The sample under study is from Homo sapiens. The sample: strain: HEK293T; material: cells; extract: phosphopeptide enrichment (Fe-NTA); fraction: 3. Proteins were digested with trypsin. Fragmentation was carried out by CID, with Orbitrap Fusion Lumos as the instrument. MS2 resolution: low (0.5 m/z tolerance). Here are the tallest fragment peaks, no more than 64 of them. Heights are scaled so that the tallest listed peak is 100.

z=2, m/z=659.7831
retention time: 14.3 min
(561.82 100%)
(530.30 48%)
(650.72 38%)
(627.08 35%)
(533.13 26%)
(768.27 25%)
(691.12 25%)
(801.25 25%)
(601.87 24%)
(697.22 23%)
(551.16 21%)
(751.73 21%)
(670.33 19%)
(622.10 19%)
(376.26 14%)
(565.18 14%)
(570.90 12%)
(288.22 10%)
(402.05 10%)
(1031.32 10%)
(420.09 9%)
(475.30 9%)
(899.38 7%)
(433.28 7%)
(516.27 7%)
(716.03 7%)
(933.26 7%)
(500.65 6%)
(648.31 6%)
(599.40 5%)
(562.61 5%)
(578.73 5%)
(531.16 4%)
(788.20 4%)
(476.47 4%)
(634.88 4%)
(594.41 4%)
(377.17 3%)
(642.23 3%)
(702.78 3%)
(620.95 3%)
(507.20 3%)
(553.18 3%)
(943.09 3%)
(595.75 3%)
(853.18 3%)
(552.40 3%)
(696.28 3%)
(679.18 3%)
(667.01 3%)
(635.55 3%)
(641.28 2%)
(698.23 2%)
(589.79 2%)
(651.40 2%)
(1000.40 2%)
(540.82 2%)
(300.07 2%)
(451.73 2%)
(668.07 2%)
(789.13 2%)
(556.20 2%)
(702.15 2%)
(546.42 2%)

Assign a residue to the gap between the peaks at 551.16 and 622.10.
The separation is 70.94, consistent with alanine (A) at residue mass 71.04.

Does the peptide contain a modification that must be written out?
Yes, record acetylation on the N-terminus, oxidation on M1, phosphorylation on S6 and a TMT 6/10/11-plex tag on K9.

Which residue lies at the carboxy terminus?
Lysine, symbol K.

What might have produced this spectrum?
[Acetyl]-M[Oxidation]ETMAS[Phospho]PGK[TMT6plex] [99%]

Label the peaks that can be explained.
376.26  y1
377.17  y1 isotope
402.05  b3-H2O
420.09  b3
433.28  y2
451.73  y7-H3PO4++
500.65  y7++
516.27  y8-H3PO4++
530.30  y3
531.16  y3 isotope
533.13  b4-H2O
551.16  b4
565.18  y8++
599.40  y4-H3PO4
622.10  b5
650.72  p-H2O++
670.33  y5-H3PO4
691.12  b6-H3PO4
697.22  y4
698.23  y4 isotope
768.27  y5
788.20  b7-H3PO4
899.38  y6
1000.40  y7

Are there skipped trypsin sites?
No.

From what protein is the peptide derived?
Importin subunit alpha-7 (KPNA6, O60684), residues 1 to 9.

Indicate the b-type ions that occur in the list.
b3, b4 and b5.

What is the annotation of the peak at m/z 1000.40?
m/z 1000.40 is due to y7, that is, the last 7 residues (TMASPGK), charge 1+.